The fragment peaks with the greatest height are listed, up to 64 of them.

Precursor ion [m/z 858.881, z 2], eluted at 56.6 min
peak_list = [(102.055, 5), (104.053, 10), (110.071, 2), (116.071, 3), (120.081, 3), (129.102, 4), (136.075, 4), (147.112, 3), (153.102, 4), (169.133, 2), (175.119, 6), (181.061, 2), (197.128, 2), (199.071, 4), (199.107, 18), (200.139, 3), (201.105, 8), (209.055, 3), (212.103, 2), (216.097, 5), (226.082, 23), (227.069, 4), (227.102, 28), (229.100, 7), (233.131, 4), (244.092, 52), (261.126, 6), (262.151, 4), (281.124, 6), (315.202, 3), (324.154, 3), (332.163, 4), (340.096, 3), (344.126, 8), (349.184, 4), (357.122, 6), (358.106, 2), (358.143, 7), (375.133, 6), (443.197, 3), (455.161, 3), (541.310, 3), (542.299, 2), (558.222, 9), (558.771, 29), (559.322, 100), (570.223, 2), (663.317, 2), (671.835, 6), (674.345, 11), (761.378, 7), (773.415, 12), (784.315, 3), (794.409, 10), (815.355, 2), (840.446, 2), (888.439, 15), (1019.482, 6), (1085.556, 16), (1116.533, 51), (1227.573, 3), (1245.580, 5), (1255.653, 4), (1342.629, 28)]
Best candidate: ENMPEPMDVDPSLSR
Confidence: firm, 99%
Protein's organism: Drosophila melanogaster
Measured neutral mass: 1715.747 Da
Order taken from the database: E1-N2, P11-L13
Identified fragments: 102.06: a1, 104.05: imm M, 175.12: y1, 199.11: int(PE-CO), 201.11: int(MP-CO), 216.10: a2, 226.08: b2-H2O, 227.07: b2-NH3, 227.10: int(PE), 229.10: int(MP), 244.09: b2, 262.15: y2, 324.15: int(PEP), 344.13: int(PMD), 357.12: b3-H2O, 358.11: b3-NH3, 358.14: int(MPE), 375.13: b3, 443.20: int(PMDV), 455.16: b4-NH3, 541.31: y5-H2O, 558.22: int(PMDVD), 558.77: y10++, 559.32: y5, 570.22: int(PEPMD), 674.35: y6, 773.42: y7, 888.44: y8, 1019.48: y9, 1116.53: y10, 1227.57: y11-H2O, 1245.58: y11, 1342.63: y12

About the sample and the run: Biological source: Drosophila melanogaster. Cleaved with trypsin. Run on Q Exactive, fragmented with HCD.